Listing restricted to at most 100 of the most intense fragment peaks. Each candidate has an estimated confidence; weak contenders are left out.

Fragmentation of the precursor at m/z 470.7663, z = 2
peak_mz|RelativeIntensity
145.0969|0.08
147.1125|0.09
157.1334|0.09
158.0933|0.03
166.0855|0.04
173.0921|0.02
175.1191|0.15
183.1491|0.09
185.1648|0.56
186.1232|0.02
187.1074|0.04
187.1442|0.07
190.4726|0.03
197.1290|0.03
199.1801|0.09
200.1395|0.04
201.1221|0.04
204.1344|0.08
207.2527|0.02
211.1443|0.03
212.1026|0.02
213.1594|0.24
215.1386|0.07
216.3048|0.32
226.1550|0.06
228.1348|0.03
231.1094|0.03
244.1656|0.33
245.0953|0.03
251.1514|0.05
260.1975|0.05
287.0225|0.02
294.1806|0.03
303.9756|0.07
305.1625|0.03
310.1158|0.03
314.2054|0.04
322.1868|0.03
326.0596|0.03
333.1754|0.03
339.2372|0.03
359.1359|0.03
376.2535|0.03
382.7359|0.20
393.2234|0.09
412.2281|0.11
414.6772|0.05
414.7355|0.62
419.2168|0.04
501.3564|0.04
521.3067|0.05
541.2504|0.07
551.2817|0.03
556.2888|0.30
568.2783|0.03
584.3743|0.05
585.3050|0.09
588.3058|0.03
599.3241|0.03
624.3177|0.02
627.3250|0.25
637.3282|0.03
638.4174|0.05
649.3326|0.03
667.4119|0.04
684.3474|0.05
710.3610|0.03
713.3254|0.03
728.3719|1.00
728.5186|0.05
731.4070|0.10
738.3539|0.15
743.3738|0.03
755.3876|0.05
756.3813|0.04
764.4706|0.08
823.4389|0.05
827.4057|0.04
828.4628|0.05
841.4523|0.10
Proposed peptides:
#1 VLTAYAFR - 99%
Modifications: none
Formula: C45H69N11O11
Calculated mass: 939.5178 Da
Share of listed intensity explained: 44%
Bond coverage: 7 of 7
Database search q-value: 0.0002
Residues the ladder does not order: none
Ion assignments: 145.10 = int(TA-CO), 158.09 = y1-NH3, 173.09 = int(TA), 175.12 = y1, 185.16 = a2, 187.14 = int(LT-CO), 197.13 = int(LT-H2O), 213.16 = b2, 215.14 = int(LT), 305.16 = y2-NH3, 314.21 = b3, 322.19 = y2, 393.22 = y3, 412.23 = y7-H2O^2, 556.29 = y4, 627.33 = y5, 710.36 = y6-H2O, 728.37 = y6, 823.44 = y7-H2O, 841.45 = y7
Further peaks fit a co-eluting peptide: LPM[+15.9949]NLLPK, 2+, precursor 471.28. Ions: 147.11 = y1, 211.14 = b2, 244.17 = y2, 584.37 = y5, 585.31 = b5, 731.41 = y6, 828.46 = y7

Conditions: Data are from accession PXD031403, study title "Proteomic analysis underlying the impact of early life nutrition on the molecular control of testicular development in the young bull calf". In terms of species, the sample is from Bos taurus. Protease for the digest: trypsin. Acquired on Q Exactive with HCD.